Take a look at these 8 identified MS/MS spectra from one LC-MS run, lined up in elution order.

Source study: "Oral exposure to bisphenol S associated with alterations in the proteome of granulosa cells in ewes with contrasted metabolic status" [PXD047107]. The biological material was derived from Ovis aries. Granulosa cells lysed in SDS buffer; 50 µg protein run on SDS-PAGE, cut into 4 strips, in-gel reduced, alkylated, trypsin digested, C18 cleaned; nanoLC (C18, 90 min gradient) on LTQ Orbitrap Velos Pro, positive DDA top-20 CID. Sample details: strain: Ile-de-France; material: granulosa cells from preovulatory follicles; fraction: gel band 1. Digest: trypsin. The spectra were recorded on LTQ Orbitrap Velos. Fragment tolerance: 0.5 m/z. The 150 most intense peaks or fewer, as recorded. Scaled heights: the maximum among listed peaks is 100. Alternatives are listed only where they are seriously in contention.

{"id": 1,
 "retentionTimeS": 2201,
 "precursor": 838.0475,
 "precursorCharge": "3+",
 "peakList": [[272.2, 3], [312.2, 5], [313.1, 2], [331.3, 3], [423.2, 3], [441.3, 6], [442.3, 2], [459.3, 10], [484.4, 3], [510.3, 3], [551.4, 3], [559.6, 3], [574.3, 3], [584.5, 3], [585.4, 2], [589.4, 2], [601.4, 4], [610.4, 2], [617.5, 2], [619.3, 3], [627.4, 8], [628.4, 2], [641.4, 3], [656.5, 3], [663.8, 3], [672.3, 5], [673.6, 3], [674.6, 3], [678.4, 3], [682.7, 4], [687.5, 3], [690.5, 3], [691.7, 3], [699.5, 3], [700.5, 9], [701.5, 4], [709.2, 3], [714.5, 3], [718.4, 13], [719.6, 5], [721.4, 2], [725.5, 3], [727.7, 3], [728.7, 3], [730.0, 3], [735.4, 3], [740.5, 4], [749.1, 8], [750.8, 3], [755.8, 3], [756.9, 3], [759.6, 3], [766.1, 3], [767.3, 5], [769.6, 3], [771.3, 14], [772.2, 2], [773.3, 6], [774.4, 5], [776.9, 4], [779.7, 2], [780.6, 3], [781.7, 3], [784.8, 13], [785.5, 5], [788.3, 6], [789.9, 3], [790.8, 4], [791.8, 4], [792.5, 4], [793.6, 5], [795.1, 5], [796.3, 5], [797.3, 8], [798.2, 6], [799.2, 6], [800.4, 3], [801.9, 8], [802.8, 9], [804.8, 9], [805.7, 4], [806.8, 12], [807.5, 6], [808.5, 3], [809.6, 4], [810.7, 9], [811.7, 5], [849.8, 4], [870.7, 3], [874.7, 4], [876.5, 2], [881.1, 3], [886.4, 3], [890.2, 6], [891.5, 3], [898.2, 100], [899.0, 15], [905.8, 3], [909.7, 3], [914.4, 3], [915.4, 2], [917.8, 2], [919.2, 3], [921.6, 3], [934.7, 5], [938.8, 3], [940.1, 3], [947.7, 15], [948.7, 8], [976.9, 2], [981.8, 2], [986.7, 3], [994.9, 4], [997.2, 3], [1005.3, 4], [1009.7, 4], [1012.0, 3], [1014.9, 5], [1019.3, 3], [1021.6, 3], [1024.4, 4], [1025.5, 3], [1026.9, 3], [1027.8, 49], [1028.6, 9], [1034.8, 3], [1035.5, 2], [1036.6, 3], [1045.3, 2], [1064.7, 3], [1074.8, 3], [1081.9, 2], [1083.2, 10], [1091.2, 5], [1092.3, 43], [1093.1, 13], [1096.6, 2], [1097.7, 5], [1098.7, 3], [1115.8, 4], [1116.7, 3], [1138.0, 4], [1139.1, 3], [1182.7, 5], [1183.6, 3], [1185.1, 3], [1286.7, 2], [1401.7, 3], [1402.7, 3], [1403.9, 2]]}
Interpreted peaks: 551.4: y5 | 898.2: y15^2 | 947.7: y16^2 | 1027.8: y17^2 | 1092.3: y18^2 | 459.3: b5 | 619.3: b6 | 718.4: b7 | 1083.2: y18-H2O^2 | 797.3: b8-H2O | 771.3: y7 or y19^3
Plausible peptides:
#1 GSGKEC[+57.0215]VPNSNERYYGYTGAFR	confident
Modified residues: carbamidomethylation on C6 | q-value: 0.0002

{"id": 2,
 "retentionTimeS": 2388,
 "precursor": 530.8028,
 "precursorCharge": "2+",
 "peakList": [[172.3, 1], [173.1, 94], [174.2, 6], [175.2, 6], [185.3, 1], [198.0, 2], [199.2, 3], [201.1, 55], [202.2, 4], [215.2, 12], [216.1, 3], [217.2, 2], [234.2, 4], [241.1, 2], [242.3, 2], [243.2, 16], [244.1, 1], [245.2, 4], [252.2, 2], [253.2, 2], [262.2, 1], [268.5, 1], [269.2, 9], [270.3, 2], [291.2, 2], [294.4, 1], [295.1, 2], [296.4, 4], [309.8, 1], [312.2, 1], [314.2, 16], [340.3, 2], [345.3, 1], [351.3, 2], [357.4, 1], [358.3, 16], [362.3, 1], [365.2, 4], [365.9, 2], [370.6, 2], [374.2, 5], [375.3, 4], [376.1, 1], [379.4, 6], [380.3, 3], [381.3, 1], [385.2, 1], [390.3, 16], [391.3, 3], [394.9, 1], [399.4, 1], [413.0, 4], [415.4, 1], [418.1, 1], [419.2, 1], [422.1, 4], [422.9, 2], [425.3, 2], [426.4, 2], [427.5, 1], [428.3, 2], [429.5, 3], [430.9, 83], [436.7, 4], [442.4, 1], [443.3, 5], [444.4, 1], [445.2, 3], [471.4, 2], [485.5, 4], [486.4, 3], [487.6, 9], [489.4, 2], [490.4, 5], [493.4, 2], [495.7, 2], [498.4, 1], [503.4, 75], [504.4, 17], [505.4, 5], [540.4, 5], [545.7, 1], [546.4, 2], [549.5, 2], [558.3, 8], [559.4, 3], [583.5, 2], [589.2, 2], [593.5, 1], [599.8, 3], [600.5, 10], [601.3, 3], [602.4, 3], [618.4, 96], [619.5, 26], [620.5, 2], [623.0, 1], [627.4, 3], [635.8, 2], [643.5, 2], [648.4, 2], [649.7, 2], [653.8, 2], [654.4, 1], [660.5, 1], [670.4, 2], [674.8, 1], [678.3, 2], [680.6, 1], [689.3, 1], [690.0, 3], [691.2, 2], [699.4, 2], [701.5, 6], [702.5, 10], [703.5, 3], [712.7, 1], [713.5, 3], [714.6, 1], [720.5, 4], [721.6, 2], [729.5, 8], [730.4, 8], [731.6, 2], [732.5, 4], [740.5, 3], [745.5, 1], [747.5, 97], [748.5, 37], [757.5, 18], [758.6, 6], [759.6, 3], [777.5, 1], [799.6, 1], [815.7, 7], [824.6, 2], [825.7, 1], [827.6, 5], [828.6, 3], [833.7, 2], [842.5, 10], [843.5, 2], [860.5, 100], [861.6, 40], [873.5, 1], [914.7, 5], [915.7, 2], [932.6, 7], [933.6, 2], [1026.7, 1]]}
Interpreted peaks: 234.2: y2 | 390.3: y3 | 503.4: y4 | 618.4: y5 | 747.5: y6 | 860.5: y7 | 430.9: y7^2 | 487.6: y8^2 | 201.1: b2 | 314.2: b3 | 443.3: b4 | 558.3: b5 | 827.6: b7 | 914.7: b8 | 485.5: y4-H2O | 243.2: y4-H2O^2 | 600.5: y5-H2O | 729.5: y6-H2O | 842.5: y7-H2O | 296.4: b3-H2O | 425.3: b4-H2O | 540.4: b5-H2O | 173.1: a2 | 391.3: y3 13C | 444.4: b4 13C | 504.4: y4 13C | 559.4: b5 13C | 619.5: y5 13C | 748.5: y6 13C | 828.6: b7 13C | 861.6: y7 13C | 915.7: b8 13C
Plausible peptides:
#1 SILEDLRSK	confident
Modified residues: none | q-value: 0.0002

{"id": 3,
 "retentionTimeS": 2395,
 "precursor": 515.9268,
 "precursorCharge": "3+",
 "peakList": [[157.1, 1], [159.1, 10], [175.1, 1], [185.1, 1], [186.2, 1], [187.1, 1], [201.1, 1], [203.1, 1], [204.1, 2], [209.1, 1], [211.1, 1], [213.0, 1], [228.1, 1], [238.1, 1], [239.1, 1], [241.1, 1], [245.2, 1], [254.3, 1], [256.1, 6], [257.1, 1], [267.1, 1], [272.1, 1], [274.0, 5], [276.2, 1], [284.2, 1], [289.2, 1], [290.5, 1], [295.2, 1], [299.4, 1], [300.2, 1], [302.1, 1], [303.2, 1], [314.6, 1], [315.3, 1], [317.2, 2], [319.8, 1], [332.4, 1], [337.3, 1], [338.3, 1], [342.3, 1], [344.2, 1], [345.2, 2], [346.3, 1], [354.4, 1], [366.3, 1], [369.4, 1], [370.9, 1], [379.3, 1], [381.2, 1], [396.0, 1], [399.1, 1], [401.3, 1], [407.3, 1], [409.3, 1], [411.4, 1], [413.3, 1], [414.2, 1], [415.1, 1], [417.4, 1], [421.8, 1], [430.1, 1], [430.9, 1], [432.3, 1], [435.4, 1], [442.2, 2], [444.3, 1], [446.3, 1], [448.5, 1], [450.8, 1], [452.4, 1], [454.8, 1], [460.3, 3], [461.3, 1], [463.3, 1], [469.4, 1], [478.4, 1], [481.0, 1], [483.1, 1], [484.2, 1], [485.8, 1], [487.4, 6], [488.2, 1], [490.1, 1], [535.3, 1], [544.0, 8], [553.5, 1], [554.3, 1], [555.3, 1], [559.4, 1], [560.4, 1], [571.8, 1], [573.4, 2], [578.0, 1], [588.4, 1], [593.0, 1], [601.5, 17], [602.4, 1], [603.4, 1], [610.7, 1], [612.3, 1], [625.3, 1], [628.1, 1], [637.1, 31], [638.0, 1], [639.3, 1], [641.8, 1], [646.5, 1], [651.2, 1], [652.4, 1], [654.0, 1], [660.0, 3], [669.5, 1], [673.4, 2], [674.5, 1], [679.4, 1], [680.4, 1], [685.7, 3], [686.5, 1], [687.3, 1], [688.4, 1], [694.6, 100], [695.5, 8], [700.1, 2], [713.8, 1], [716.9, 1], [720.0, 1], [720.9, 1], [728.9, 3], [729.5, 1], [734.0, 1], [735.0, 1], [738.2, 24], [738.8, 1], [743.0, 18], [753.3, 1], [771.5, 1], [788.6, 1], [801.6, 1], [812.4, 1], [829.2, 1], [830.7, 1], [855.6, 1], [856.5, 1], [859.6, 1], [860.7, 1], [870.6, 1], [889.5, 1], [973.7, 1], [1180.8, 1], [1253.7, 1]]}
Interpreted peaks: 204.1: y2 | 487.4: y8^2 | 544.0: y9^2 | 601.5: y10^2 | 637.1: y11^2 | 694.6: y12^2 | 738.2: y13^2 | 274.0: b3 | 460.3: b5 | 700.1: b13^2 | 728.9: y13-H2O^2 | 256.1: b3-H2O | 461.3: b5 13C
Plausible peptides:
#1 ASDADLNWNNLKGK	confident
Modified residues: none | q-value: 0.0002

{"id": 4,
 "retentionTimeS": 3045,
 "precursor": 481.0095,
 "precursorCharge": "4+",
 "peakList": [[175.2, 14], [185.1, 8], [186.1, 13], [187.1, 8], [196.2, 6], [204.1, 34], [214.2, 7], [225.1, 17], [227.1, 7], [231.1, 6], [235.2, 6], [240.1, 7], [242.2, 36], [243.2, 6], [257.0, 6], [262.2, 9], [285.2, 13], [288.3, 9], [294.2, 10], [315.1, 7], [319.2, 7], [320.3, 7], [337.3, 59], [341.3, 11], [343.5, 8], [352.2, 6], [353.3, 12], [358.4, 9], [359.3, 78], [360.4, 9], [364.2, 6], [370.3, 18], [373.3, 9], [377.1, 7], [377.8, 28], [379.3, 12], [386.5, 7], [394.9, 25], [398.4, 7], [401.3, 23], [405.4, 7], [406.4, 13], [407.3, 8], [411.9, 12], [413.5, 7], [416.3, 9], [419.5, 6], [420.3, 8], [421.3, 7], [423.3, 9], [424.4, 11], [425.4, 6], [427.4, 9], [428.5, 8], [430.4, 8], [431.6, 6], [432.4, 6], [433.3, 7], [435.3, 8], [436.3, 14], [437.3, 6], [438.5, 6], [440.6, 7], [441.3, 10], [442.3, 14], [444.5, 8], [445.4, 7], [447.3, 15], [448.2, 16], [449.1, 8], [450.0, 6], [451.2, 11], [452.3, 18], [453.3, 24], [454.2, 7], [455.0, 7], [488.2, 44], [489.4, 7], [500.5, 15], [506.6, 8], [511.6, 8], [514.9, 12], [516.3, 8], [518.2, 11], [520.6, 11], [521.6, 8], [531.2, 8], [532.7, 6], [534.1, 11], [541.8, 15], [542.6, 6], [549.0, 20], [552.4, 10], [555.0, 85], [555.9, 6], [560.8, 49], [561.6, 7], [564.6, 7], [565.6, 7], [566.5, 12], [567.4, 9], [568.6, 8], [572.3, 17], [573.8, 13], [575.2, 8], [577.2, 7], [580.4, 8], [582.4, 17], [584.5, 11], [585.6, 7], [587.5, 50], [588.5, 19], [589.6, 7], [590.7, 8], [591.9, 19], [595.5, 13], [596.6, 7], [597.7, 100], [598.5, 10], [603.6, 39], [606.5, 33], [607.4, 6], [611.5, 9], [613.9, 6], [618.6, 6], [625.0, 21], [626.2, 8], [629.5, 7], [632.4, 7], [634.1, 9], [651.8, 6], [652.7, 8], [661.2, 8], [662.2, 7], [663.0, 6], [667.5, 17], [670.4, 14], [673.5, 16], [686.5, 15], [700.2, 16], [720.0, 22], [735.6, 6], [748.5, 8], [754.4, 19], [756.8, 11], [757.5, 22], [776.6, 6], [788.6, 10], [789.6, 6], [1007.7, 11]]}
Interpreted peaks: 175.2: y1 | 262.2: y2 | 448.2: y3 | 560.8: y9^2 | 227.1: b2 | 587.5: b6 | 591.9: b12^2 | 673.5: b13^2 | 588.5: b6 13C
Plausible peptides:
#1 LIVSSSSQAPVIYQWSR	fairly confident
Modified residues: none | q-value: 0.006 | Protein's organism: Ovis aries

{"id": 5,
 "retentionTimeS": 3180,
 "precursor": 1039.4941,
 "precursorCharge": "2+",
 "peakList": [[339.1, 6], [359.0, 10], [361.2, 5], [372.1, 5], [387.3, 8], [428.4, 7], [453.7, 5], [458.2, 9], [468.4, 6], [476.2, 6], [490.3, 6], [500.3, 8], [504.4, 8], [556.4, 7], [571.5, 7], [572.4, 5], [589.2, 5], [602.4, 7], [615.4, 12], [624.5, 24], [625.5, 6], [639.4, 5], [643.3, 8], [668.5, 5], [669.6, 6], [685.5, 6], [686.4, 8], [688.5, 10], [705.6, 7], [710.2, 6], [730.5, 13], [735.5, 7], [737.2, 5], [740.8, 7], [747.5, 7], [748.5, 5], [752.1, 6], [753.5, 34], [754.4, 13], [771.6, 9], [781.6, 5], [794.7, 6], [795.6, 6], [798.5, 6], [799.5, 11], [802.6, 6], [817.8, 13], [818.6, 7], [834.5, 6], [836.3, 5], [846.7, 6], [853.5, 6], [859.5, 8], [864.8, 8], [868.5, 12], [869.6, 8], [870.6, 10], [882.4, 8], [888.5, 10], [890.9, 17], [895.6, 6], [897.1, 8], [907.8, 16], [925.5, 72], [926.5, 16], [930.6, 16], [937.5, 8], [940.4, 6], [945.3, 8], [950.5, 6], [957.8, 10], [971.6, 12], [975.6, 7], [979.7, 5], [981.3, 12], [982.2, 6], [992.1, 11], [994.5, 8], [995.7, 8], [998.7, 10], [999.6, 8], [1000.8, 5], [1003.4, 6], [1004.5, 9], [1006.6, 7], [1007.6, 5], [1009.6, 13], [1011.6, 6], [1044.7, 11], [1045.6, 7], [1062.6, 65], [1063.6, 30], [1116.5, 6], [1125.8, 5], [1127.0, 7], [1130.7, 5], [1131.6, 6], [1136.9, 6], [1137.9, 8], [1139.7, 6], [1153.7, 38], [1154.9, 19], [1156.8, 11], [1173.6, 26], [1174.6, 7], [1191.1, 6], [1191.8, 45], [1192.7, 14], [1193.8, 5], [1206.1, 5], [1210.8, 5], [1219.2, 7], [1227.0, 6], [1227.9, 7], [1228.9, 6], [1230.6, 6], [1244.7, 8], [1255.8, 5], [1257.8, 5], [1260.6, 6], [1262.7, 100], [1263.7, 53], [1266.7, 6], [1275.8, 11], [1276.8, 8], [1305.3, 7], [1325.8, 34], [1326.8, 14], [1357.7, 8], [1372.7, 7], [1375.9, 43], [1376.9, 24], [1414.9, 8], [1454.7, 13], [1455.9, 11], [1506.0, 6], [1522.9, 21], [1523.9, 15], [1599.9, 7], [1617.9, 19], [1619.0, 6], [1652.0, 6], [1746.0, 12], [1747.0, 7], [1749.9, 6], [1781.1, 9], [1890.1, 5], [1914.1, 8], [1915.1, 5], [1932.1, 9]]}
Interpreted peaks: 624.5: y5 | 753.5: y6 | 868.5: y7 | 925.5: y8 | 1062.6: y9 | 1191.8: y10 | 1262.7: y11 | 1375.9: y12 | 688.5: y12^2 | 1522.9: y13 | 890.9: y15^2 | 428.4: b4 | 556.4: b5 | 1153.7: b10 | 1210.8: b11 | 1325.8: b12 | 1454.7: b13 | 1617.9: b14 | 1746.0: b15 | 1932.1: b17 | 735.5: y6-H2O | 1044.7: y9-H2O | 1173.6: y10-H2O | 1244.7: y11-H2O | 1357.7: y12-H2O | 685.5: b6-H2O | 686.4: b6-NH3 | 798.5: b7-H2O | 799.5: b7-NH3 | 870.6: b8-NH3 | 998.7: b9-H2O | 1599.9: b14-H2O | 1914.1: b17-H2O | 859.5: a8 | 625.5: y5 13C | 754.4: y6 13C | 926.5: y8 13C | 1063.6: y9 13C | 1154.9: b10 13C | 1263.7: y11 13C | 1326.8: b12 13C | 1376.9: y12 13C | 1455.9: b13 13C | 1523.9: y13 13C | 1619.0: b14 13C | 1747.0: b15 13C
Plausible peptides:
#1 AQVEQFLAEHGDEYQSVK	confident
Modified residues: none | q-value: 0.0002

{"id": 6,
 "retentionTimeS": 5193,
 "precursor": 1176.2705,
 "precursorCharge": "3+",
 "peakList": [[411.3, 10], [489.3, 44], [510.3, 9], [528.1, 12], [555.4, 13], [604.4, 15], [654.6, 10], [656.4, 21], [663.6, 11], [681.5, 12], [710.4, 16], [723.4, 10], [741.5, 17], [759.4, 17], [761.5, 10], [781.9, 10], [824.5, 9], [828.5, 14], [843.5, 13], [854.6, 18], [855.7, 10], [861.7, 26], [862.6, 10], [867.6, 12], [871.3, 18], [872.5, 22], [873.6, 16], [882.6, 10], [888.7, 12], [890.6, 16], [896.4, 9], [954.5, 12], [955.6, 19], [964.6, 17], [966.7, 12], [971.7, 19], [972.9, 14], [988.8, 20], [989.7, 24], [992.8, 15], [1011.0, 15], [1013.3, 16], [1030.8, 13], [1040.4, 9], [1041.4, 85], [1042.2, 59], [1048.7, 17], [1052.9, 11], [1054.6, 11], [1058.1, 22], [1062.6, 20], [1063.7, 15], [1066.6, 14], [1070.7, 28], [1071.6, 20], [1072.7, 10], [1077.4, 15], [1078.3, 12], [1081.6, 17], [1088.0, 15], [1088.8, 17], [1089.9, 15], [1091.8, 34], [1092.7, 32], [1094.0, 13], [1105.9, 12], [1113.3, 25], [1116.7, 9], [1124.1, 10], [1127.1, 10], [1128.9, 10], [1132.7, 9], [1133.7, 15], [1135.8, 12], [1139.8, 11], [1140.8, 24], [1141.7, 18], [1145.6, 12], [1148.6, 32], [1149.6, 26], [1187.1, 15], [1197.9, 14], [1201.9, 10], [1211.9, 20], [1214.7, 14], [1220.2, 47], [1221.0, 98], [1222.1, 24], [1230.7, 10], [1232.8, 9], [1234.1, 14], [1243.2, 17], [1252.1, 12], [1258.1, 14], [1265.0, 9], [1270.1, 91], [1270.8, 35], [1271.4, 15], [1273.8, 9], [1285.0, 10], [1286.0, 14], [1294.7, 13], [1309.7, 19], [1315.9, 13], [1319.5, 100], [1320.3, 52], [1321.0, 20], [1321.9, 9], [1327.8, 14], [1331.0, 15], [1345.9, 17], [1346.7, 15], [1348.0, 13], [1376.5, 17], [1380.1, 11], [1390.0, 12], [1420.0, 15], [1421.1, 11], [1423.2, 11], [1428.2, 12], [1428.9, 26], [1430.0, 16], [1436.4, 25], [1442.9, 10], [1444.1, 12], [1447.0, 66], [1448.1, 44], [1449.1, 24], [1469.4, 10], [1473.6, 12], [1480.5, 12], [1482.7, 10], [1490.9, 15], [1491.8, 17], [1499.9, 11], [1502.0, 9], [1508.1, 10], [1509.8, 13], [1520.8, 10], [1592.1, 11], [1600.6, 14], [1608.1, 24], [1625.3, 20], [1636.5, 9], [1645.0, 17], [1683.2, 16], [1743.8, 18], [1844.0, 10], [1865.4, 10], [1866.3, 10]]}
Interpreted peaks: 489.3: y4 | 604.4: y5 | 1273.8: y11 | 992.8: y17^2 | 1041.4: y18^2 | 1091.8: y19^2 | 1220.2: y22^2 | 1270.1: y23^2 | 1319.5: y24^2 | 890.6: b9 | 989.7: b10 | 1232.8: b13 | 1345.9: b14 | 1447.0: b15 | 872.5: b9-H2O | 1214.7: b13-H2O | 1327.8: b26^2 or b14-H2O | 1346.7: b14 13C
Plausible peptides:
#1 EVTSESGSIVVSGLTPGVEYVYTISVLRDGQER	fairly confident
Modified residues: none | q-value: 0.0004

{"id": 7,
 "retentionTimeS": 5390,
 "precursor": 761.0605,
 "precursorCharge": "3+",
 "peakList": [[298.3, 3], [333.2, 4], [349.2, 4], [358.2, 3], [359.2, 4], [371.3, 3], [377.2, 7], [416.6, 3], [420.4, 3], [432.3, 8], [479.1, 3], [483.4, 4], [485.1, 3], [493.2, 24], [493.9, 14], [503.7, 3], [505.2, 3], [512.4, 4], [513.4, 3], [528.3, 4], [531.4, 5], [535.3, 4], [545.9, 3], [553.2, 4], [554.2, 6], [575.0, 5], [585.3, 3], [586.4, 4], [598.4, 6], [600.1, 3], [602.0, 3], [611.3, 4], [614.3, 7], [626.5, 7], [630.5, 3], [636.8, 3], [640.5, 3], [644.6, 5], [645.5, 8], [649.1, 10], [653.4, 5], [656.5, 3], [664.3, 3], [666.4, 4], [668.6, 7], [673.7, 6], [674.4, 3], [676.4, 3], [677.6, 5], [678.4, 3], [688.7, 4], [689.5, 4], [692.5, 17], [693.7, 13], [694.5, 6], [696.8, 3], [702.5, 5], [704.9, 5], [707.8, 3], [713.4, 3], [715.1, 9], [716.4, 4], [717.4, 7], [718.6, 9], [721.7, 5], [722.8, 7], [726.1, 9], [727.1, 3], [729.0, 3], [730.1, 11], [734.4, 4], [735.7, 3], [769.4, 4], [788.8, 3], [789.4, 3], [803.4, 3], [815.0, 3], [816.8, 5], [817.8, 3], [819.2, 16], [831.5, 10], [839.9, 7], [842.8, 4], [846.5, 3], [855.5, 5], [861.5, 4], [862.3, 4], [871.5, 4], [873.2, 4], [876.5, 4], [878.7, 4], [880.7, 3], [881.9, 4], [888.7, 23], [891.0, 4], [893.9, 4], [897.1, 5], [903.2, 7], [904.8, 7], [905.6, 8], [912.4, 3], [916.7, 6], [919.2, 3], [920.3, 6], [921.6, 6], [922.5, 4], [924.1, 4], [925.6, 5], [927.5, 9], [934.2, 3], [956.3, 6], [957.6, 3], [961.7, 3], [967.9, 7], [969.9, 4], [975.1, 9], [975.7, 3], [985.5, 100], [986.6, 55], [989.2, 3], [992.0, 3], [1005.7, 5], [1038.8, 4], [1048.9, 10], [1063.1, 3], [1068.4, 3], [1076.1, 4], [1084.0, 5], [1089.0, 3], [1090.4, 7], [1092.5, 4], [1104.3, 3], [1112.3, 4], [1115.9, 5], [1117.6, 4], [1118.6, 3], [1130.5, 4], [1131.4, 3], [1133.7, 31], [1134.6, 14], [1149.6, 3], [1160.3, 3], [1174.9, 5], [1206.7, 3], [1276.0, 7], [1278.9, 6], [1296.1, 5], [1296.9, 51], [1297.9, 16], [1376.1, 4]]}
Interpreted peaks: 432.3: y3 | 645.5: y5 | 831.5: y7 | 888.7: y8 | 985.5: y9 | 493.2: y9^2 | 371.3: b4 | 1133.7: b10 | 1296.9: b11 | 649.1: b11^2 | 726.1: b13^2 | 819.2: b15^2 | 975.1: b18^2 | 1134.6: b10 13C | 1297.9: b11 13C
Plausible peptides:
#1 ATVVC[+57.0215]LINDFYPGSVNVVWK	confident
Modified residues: carbamidomethylation on C5 | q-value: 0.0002 | Protein's organism: Ovis aries

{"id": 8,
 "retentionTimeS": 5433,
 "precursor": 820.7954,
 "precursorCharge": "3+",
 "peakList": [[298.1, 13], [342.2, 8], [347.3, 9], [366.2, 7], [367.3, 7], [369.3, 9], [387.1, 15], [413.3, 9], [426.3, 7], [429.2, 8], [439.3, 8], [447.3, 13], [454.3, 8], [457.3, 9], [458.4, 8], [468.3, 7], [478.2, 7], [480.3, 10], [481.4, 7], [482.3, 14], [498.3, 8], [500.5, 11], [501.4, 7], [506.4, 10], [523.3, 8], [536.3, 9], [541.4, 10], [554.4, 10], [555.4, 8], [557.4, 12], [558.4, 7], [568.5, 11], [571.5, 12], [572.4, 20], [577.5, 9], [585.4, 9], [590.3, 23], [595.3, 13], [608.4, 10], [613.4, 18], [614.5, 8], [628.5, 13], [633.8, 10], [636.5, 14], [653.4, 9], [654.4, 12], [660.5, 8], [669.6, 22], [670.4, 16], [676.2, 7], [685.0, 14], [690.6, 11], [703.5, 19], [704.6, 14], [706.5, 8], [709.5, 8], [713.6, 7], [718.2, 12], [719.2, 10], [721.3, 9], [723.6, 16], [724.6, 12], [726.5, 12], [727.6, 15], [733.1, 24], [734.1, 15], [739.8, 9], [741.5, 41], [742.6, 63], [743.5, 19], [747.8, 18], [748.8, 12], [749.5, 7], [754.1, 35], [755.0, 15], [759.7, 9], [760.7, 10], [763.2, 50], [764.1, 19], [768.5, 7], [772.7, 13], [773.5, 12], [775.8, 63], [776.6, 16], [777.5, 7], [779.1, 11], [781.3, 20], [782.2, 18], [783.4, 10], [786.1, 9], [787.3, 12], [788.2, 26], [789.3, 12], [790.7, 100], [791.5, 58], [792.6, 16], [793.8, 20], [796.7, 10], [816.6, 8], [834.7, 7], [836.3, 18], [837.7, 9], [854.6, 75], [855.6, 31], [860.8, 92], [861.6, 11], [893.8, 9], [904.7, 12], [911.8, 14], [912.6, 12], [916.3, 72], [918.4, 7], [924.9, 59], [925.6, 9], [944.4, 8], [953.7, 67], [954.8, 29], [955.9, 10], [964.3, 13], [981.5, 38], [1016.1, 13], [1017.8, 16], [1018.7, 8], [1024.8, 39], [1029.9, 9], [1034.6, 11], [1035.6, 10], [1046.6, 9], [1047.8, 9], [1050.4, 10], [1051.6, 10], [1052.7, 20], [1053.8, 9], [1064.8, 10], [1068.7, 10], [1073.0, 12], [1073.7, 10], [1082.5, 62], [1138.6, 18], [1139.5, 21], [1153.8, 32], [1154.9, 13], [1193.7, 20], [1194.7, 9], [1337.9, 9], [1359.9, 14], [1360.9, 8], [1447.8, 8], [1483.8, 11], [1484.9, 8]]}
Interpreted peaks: 347.3: y3 | 590.3: y5 | 703.5: y6 | 816.6: y7 | 953.7: y8 | 1052.7: y9 | 1153.8: y10 | 1337.9: y12 | 669.6: y12^2 | 775.8: y14^2 | 860.8: y16^2 | 924.9: y17^2 | 981.5: y18^2 | 1024.8: y19^2 | 1082.5: y20^2 | 413.3: b4 | 613.4: b6 | 741.5: b7 | 854.6: b8 | 572.4: y5-H2O | 713.6: a7 | 614.5: b6 13C | 855.6: b8 13C | 954.8: y8 13C | 1053.8: y9 13C | 1154.9: y10 13C
Plausible peptides:
#1 ALLDSLQLGPDALTVHLLNEVTK	confident
Modified residues: none | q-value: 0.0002